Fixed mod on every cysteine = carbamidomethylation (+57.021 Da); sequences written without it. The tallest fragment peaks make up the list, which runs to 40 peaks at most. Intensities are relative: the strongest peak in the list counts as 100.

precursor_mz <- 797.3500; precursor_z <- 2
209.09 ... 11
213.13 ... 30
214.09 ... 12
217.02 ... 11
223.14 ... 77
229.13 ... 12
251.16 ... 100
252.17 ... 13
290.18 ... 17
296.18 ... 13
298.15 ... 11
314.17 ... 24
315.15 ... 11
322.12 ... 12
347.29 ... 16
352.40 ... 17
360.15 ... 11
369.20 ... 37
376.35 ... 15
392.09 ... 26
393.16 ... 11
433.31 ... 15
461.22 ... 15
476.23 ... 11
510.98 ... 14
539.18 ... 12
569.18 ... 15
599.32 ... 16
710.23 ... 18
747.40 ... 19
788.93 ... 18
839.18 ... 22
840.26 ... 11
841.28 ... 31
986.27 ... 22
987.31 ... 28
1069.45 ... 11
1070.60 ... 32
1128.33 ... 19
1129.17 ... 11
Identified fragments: 347.29 = y3, 476.23 = y4, 710.23 = y6, 839.18 = y7, 986.27 = y8, 314.17 = b3, 461.22 = b4, 229.13 = y2-NH3, 296.18 = b3-H2O, 433.31 = a4, 840.26 = y7 M+1
Best match: TPDFM[Oxidation]FEYAETAR, probability 99%
Precursor mass error: +2.3 ppm; Explained intensity: 22%; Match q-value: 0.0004; From protein: N5-carboxyaminoimidazole ribonucleotide mutase (purE, P12044); Protein positions: 42-54; Observed mass: 1592.685 Da

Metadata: Material from Bacillus subtilis subsp. subtilis NCIB 3610 = ATCC 6051 = DSM 10 was analysed. Conditions of this sample: strain: NCIB 3610; material: pellicle biofilm cells; time: 28 h. The protease here was trypsin. MS2 fragmentation method: HCD. Fragment tolerance: 0.5 m/z.